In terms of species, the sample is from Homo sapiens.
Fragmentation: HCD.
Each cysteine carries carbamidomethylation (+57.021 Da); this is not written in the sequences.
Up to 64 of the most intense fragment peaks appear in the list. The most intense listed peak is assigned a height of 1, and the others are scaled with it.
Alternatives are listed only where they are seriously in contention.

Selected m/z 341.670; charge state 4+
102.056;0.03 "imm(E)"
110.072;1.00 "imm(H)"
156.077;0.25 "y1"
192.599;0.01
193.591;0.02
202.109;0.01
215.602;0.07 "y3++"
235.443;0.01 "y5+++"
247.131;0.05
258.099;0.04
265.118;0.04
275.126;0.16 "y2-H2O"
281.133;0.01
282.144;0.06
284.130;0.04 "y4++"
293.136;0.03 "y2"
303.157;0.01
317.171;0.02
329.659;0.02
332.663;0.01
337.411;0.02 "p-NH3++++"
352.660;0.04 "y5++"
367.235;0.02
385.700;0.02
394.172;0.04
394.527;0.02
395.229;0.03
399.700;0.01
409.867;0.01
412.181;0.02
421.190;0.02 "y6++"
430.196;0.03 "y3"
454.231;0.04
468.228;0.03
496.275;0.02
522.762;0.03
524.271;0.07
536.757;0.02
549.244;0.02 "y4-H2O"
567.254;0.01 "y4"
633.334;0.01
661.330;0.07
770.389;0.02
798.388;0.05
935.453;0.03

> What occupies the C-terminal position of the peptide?
That is histidine (H).

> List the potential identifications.
KKHEHHHHHH, near certain

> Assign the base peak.
m/z 110.072 is assigned as imm(H), that is, the immonium ion of histidine.

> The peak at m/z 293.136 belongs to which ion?
The annotation at m/z 293.136 is y2, which stands for the last 2 residues (HH), charge 1+.